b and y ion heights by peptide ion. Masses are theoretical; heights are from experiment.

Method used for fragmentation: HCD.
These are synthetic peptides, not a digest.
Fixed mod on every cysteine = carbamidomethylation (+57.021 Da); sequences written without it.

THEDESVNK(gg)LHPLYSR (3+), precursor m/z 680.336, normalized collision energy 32
(175.119,60) (y1),(239.114,540) (b2),(262.151,50) (y2),(368.156,120) (b3),(386.709,60) (y6^2),(425.214,70) (y3),(483.183,50) (b4),(538.298,50) (y4)
(564.320,40) (y8^2),(612.226,40) (b5),(621.341,80) (y9^2),(635.351,1000) (y5),(670.875,40) (y10^2),(699.258,40) (b6),(702.829,40) (b11^2),(714.391,70) (y11^2)
(772.410,470) (y6),(778.913,90) (y12^2),(798.326,40) (b7),(836.426,110) (y13^2),(885.494,190) (y7),(900.947,240) (y14^2),(1127.632,40) (y8),(1154.507,40) (b9)
(1241.675,80) (y9)

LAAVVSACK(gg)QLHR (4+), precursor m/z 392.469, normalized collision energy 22
(175.119,60) (y1),(185.128,150) (b2),(256.166,110) (b3),(312.178,60) (y2),(319.168,30) (y6^3),(342.847,40) (y7^3),(355.234,170) (b4),(371.858,80) (y8^3)
(398.233,50) (y5^2),(404.880,80) (y9^3),(425.262,50) (y3),(437.903,40) (y10^3),(454.302,40) (b5),(461.582,40) (y11^3),(478.248,260) (y6^2),(485.261,40) (y12^3)
(513.767,340) (y7^2),(553.320,40) (y4),(557.283,1000) (y8^2),(606.817,920) (y9^2),(656.351,280) (y10^2),(691.870,40) (y11^2),(795.458,30) (y5)

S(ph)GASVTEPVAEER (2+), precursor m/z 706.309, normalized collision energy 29
(175.119,30) (y1),(225.027,60) (b2),(296.064,360) (b3),(304.162,60) (y2),(350.685,20) (y6^2),(383.096,70) (b4),(433.204,30) (y3),(482.165,20) (b5)
(504.241,70) (y4),(558.780,10) (y10^2),(603.310,10) (y5),(700.362,650) (y6),(829.405,230) (y7),(930.453,1000) (y8),(1029.521,230) (y9),(1116.553,470) (y10)

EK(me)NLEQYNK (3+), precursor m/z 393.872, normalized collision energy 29
(147.113,400) (y1),(261.156,1000) (y2),(272.160,150) (b2),(386.203,850) (b3),(424.219,890) (y3),(499.287,690) (b4),(517.251,70) (b8^2),(552.278,700) (y4)
(628.330,330) (b5),(681.320,160) (y5)

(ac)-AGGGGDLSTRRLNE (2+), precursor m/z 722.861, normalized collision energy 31
(148.060,20) (y1),(171.076,60) (b2),(228.098,90) (b3),(262.103,70) (y2),(285.119,80) (b4),(342.141,30) (b5),(438.238,20) (y7^2),(457.168,90) (b6)
(494.780,1000) (y8^2),(531.289,70) (y4),(535.771,100) (b11^2),(552.294,10) (y9^2),(570.252,30) (b7),(580.805,10) (y10^2),(592.313,40) (b12^2),(609.315,10) (y11^2)
(637.826,40) (y12^2),(649.334,220) (b13^2),(666.337,50) (y13^2),(914.433,30) (b10)

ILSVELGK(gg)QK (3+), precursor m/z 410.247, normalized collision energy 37
(147.113,140) (y1),(227.175,290) (b2),(259.158,80) (y3^2),(275.171,370) (y2),(314.207,100) (b3),(517.309,480) (y3),(574.331,1000) (y4),(687.415,580) (y5)
(816.457,390) (y6),(915.526,80) (y7),(1002.558,70) (y8)